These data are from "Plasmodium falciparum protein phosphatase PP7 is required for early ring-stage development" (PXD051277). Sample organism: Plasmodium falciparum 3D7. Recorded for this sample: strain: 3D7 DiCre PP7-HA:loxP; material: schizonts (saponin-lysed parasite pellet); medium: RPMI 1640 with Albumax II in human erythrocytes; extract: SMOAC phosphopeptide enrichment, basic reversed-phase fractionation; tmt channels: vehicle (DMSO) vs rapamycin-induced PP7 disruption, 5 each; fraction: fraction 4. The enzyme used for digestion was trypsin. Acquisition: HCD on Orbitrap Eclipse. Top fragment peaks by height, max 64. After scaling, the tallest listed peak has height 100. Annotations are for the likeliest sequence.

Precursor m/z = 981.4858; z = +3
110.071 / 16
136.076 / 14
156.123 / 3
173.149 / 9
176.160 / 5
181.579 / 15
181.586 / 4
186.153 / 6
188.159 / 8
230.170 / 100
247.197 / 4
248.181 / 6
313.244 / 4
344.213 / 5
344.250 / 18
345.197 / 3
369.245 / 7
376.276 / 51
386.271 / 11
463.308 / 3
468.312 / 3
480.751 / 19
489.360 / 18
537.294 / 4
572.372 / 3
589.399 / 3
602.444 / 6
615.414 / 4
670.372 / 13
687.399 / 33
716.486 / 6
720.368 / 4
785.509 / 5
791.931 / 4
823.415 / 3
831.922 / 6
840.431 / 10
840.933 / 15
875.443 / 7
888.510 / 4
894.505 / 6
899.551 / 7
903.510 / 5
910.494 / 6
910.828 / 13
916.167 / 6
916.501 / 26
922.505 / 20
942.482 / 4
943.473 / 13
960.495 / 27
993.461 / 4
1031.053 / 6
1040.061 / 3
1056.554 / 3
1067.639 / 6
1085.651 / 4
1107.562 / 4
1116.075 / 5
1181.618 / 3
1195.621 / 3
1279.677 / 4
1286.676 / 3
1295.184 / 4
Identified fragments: 136.076 Y immonium; 230.170 tag ion; 376.276 y_1; 386.271 b_1; 468.312 b_2-NH3; 480.751 b_7++; 489.360 y_2; 537.294 b_8++; 572.372 b_3; 602.444 y_3; 670.372 b_4-NH3; 687.399 b_4; 716.486 y_4; 785.509 y_5-H3PO4; 831.922 b_13-NH3++; 840.431 b_13++; 840.933 b_13++ iso1; 899.551 y_6-H3PO4; 942.482 b_7-H2O; 943.473 b_7-NH3; 960.495 b_7; 1056.554 b_8-NH3
Match: (tmt)-RVSDASDIYARTDS(ph)VNS(ph)NLIK(tmt)
How sure: 75%
Competing matches: (tmt)-RVSDASDIYART(ph)DSVNS(ph)NLIK(tmt) (15%); (tmt)-RVSDASDIY(ph)ARTDSVNS(ph)NLIK(tmt) (10%)
Positional isomers that this scan does not fully resolve.
Taxon: Plasmodium falciparum